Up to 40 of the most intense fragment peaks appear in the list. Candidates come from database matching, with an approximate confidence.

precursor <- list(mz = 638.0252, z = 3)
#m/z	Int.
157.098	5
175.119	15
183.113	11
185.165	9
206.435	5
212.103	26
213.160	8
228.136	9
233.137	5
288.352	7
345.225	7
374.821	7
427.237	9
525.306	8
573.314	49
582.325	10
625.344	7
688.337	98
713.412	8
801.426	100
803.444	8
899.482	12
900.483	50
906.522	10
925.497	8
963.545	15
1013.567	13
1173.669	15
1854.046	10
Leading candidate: VGATLTGIGELVLDNNAVR (confident, 99%)
Intensity explained: 74%
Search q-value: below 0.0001
From protein: Mitochondrial ubiquitin ligase activator of NFKB 1 (Mul1, Q8VCM5)
Position in protein: 191-209
Species: Mus musculus
Measured neutral mass: 1911.054 Da
Order taken from the database: V1-G2, T4-I8, G9-E10, A17-V18
Fragment annotation:
* 157.098 = b2
* 175.119 = y1
* 185.165 = int(LV-CO)
* 213.160 = int(LV)
* 228.136 = b3
* 345.225 = y3
* 525.306 = b6-H2O
* 573.314 = y5
* 582.325 = b7-H2O
* 688.337 = y6
* 713.412 = b8
* 801.426 = y7
* 899.482 = b10
* 900.483 = y8
* 1013.567 = y9

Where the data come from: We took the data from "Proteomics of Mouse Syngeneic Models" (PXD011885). Organism of origin: Mus musculus. Sample conditions: strain: RENCA; tumor type: renal cancer; extract: membrane-enriched fraction. The protease here was trypsin. MS2 spectra: HCD, acquired on Q Exactive.